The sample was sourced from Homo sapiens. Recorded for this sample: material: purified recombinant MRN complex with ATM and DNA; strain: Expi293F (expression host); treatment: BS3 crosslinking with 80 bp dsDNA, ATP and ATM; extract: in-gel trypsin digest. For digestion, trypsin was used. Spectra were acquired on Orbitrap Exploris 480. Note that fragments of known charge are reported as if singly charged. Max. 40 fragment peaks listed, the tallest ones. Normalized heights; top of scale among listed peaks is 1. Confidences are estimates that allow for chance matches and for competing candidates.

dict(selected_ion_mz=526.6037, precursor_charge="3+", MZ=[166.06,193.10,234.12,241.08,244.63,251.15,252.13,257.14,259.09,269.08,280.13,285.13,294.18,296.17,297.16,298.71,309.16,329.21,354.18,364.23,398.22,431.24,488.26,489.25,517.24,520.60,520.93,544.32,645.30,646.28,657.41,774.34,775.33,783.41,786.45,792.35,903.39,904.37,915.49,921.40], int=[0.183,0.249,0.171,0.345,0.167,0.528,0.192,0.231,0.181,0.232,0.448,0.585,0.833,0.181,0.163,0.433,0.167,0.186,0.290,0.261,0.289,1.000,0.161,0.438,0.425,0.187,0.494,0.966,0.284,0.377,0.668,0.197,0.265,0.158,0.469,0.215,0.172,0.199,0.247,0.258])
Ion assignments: y2 294.18 | y3 431.24 | y4 544.32 | y5 657.41 | y5++ 329.21 | y6 786.45 | y7 915.49 | b6 792.35 | b7 921.40 | b2-H2O 296.17 | b2-NH3 297.16 | b3-NH3 354.18 | b4-NH3 517.24 | b5-H2O 645.30 | b5-NH3 646.28 | b6-H2O 774.34 | b6-NH3 775.33 | b7-H2O 903.39 | b7-NH3 904.37 | precursor-H2O+++ 520.60 | precursor-NH3+++ 520.93 | int. EE-H2O 241.08 | int. IH 251.15 | int. HF-CO 257.14 | int. EE 259.09 | int. HF 285.13 | int. IIH 364.23 | int. IHF 398.22
Candidate: QK[Carbamidomethyl]GYEEEIIHFK, medium
Observed mass: 1576.789 Da